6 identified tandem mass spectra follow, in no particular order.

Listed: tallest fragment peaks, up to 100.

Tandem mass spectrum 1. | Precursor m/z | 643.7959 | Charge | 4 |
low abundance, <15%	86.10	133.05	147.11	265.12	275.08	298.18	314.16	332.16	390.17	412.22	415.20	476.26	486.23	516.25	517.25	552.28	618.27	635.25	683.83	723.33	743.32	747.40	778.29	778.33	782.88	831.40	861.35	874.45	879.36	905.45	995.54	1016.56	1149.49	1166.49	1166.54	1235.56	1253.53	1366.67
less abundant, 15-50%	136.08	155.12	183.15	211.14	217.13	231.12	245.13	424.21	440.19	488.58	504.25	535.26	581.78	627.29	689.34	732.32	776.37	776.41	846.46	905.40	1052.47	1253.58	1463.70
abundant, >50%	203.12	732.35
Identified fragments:
86.10  immonium L/I
133.05  immonium C(cam)
136.08  immonium Y
147.11  y1+
183.15  PL-CO internal
203.12  a2+
211.14  PL internal
231.12  b2+
275.08  C[Carbamidomethyl]N internal
298.18  PLS internal
332.16  PFS internal
412.22  PLSN internal
424.21  y3+
535.26  y4-NH3+
552.28  y4+
618.27  y10-H2O++
627.29  y10++
683.83  y11++
689.34  y5+
723.33  y12-H2O++
732.35  y12++
776.37  y6+
782.88  y13++
831.40  y14-NH3++
905.40  y7+
1052.47  y8+
1149.49  y9-NH3+
1166.54  y9+
1235.56  y10-H2O+
1463.70  y12+
Proposed peptide: VMPFSTAC[Carbamidomethyl]NTPLSNFESHQNYK
ID confidence: confident
Modified residues: carbamidomethylation on C8
Chemical formula: C112H166N30O36S2
Mass error: +0.9 ppm
Explained intensity: 53%
Bonds covered: 13 of 21
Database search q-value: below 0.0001

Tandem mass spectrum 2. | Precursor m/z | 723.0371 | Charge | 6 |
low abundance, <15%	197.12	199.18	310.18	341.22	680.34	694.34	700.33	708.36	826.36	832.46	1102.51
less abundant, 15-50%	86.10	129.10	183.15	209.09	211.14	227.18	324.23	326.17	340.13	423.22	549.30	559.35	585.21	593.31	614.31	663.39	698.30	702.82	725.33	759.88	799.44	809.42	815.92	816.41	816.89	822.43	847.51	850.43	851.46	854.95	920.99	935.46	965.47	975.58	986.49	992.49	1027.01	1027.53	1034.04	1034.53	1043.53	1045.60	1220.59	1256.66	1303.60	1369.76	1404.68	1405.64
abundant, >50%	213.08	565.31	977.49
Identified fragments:
86.10  immonium L/I
199.18  IL-CO internal
209.09  b2-H2O+
227.18  IL internal
310.18  y2+
324.23  PIL internal
340.13  HSD internal
549.30  b5-H2O+
565.31  y5+
614.31  y17+++
663.39  b6-NH3+
680.34  y6+
702.82  y13++
799.44  b7-H2O+
815.92  y15++
850.43  y8+
854.95  b15-H2O++
920.99  y17++
965.47  y9+
977.49  b17-H2O++
986.49  b17++
1027.01  y19++
1034.04  b18-H2O++
1034.53  b18-NH3++
1102.51  y10+
1256.66  b11-H2O+
1303.60  y12+
1369.76  b12-H2O+
1404.68  y13+
Proposed peptide: EPILNIHDLTQIHSDMNLPVPDPILLTNSHDGLDGPTYK
ID confidence: probable
Modified residues: none
Chemical formula: C192H302N50O62S
Mass error: +1.2 ppm
Explained intensity: 54%
Bonds covered: 12 of 38
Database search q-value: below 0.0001

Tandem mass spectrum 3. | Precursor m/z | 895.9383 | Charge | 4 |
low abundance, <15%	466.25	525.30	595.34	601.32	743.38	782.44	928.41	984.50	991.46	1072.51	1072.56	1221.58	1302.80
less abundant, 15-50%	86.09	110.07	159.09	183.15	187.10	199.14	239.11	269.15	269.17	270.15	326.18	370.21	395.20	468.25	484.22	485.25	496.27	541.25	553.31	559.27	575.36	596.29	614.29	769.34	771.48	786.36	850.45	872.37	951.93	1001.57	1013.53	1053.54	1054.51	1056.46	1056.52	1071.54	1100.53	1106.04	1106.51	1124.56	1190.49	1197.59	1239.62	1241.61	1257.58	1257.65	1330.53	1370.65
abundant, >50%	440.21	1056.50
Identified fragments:
86.09  immonium L/I
110.07  immonium H
199.14  b2+
269.17  y2+
326.18  PLD internal
370.21  y3+
485.25  y4+
553.31  b6-NH3+
596.29  y15+++
614.29  y5+
872.37  y7+
984.50  b10+
1053.54  b11-H2O+
1054.51  b11-NH3+
1056.50  y18++
1071.54  b11+
1106.04  y19++
1239.62  b12-H2O+
1330.53  y11+
Proposed peptide: VVSLNGELGDSWIVPLDNLTKDDLDEEEDTHL
ID confidence: probable
Modified residues: none
Chemical formula: C155H242N38O59
Mass error: +3.8 ppm
Explained intensity: 38%
Bonds covered: 12 of 31
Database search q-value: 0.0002

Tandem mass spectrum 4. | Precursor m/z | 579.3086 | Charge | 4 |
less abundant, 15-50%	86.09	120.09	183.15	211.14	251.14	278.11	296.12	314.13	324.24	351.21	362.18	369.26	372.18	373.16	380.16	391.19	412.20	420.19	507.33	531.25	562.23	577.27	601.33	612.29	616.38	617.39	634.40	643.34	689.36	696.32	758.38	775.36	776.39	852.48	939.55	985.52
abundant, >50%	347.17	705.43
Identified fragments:
278.11  b2+
347.17  FAQ internal
391.19  b3+
601.33  PLIYN internal
634.40  y5+
705.43  y6+
775.36  b7+
852.48  y7+
Proposed peptide: YNLPESAPLIYNSFAQFLVK
ID confidence: probable
Modified residues: none
Chemical formula: C111H164N24O30
Mass error: +0.3 ppm
Explained intensity: 33%
Bonds covered: 6 of 19
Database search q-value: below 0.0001

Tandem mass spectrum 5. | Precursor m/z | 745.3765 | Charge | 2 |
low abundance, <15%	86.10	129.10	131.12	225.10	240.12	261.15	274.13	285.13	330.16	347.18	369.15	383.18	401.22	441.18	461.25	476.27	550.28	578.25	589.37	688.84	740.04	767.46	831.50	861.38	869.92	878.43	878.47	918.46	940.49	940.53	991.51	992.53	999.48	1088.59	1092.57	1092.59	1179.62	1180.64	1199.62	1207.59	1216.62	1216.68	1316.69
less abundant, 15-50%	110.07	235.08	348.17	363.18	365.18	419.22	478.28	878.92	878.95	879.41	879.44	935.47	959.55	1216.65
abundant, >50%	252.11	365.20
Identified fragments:
86.10  immonium L/I
274.13  b2+
363.18  y3+
476.27  y4+
688.84  y11++
959.55  y8+
1088.59  y9+
1199.62  y10-NH3+
1216.65  y10+
Proposed peptide: LC[Carbamidomethyl]QEQLELLSEK
ID confidence: probable
Modified residues: carbamidomethylation on C2
Chemical formula: C63H108N16O23S
Mass error: -7.3 ppm
Explained intensity: 14%
Bonds covered: 6 of 11
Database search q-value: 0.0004

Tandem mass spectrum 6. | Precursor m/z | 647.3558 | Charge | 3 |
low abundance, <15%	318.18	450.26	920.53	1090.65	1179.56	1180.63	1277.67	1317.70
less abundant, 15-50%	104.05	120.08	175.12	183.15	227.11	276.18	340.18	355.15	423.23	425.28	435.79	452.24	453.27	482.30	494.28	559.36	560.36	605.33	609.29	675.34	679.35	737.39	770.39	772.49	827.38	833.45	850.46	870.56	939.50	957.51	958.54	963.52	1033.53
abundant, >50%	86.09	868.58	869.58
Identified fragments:
86.09  immonium L/I
120.08  immonium F
175.12  y1+
423.23  y3+
494.28  y4+
609.29  y5+
850.46  y7+
963.52  y8+
1317.70  y11+
Proposed peptide: GLPELLPEQLLQDAFTR
ID confidence: probable
Modified residues: none
Chemical formula: C88H142N22O27
Mass error: +2.1 ppm
Explained intensity: 23%
Bonds covered: 7 of 16
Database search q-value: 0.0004

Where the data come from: In terms of species, the sample is from Homo sapiens. Digestion enzyme: trypsin. The instrument used was TripleTOF 5600.